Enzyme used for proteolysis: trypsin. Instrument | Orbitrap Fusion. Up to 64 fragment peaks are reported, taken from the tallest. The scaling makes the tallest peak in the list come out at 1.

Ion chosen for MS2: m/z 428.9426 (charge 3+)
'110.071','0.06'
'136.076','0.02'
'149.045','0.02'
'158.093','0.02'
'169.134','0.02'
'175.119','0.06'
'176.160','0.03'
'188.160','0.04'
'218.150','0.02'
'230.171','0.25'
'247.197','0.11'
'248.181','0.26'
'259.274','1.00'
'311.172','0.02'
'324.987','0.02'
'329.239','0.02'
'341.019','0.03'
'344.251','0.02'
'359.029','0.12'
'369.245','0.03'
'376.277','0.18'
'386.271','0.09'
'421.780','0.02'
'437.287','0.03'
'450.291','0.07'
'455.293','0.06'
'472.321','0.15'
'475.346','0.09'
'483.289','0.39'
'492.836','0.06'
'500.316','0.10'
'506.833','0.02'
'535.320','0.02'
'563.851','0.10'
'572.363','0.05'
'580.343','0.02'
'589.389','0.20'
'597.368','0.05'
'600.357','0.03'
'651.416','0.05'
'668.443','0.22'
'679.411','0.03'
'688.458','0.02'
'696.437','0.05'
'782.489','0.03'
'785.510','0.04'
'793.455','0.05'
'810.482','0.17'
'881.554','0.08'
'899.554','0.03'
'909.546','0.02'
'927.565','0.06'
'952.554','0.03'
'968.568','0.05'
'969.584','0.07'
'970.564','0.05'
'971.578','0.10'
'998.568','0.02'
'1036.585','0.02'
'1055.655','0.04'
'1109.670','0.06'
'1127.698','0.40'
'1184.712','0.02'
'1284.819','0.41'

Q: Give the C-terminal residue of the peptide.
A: K = lysine.

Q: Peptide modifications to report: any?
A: Yes, specifically a TMT 6/10/11-plex tag on the N-terminus and a TMT 6/10/11-plex tag on K7.

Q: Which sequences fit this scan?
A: (+229.16)-RNPVNVK(+229.16)
Reliability: confident, 99%

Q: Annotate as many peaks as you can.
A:
376.28  y1
475.35  y2
589.39  y3
688.46  y4
785.51  y5
899.55  y6
386.27  b1
500.32  b2
597.37  b3
696.44  b4
810.48  b5
909.55  b6
572.36  y3-NH3
483.29  b2-NH3
580.34  b3-NH3
679.41  b4-NH3
793.46  b5-NH3
472.32  a2
668.44  a4
782.49  a5
881.55  a6
1284.82  prec
311.17  internal NPV
230.17  tag ion